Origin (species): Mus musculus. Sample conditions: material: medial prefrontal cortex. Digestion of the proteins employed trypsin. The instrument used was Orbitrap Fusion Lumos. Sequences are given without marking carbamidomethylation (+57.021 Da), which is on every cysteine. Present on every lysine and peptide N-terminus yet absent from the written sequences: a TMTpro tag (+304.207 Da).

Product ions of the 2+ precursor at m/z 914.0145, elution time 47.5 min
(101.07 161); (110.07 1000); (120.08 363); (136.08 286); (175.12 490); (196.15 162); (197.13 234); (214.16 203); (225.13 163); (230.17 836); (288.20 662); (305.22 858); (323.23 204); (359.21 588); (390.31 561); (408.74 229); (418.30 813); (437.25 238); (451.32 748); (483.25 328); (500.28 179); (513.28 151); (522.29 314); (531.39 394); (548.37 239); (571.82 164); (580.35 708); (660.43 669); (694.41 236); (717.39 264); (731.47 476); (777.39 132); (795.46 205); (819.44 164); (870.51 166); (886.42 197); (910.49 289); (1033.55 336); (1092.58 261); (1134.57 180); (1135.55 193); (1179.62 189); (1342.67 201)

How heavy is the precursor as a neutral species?
1826.014 Da, where the mass equals 2 times (m/z − 1.00728).

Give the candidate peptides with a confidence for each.
ILEAWDTNEK (99%)

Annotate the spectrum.
305.22 = tag ion; 390.31 = a1; 418.30 = b1; 451.32 = y1; 531.39 = b2; 660.43 = b3; 694.41 = y3; 731.47 = b4; 795.46 = y4; 910.49 = y5

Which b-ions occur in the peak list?
b1, b2, b3 and b4.

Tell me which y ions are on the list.
y1, y3, y4 and y5.

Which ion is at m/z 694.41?
The ion y3 gives the peak at m/z 694.41; it corresponds to the last 3 residues (NEK), charge 1+.

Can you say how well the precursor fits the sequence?
The m/z should be 914.0108 in theory, so the error is +4.0 ppm.